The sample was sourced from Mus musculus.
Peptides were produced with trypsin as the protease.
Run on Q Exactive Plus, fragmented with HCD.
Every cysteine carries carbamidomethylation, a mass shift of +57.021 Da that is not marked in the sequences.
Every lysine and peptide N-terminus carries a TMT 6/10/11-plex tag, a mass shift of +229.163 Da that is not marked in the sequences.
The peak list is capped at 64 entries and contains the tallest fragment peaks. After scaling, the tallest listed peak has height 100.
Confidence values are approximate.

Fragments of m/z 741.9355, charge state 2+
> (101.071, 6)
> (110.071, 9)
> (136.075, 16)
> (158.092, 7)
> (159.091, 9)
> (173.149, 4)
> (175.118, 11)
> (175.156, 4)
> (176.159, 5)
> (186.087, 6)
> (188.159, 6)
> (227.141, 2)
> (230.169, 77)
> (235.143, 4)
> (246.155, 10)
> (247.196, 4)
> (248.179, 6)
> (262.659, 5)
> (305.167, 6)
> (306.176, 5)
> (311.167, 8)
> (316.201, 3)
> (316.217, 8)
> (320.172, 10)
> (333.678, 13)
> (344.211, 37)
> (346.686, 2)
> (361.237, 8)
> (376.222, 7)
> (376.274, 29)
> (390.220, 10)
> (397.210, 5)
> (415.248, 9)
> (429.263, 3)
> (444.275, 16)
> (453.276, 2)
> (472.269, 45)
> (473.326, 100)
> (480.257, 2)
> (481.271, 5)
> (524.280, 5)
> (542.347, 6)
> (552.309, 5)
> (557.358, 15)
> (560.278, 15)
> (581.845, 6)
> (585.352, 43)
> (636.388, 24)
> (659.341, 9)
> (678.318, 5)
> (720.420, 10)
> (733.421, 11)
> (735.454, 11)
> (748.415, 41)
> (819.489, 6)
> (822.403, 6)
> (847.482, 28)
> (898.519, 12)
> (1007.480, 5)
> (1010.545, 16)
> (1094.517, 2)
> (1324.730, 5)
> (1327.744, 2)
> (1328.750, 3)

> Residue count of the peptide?
Peptide length = 8 residues.

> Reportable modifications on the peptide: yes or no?
None to report.

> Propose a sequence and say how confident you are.
NQIYVYPK (firm, 99%)

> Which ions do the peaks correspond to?
101.07 imm Q, 136.08 imm Y, 230.17 whole tag, 316.22 a1+, 344.21 b1+, 376.22 internal IYV, 376.27 y1+, 444.28 a2+, 472.27 b2+, 473.33 y2+, 557.36 a3+, 585.35 b3+, 636.39 y3+, 720.42 a4+, 733.42 prec-NH3++, 735.45 y4+, 748.42 b4+, 819.49 a5+, 847.48 b5+, 898.52 y5+, 1010.55 b6+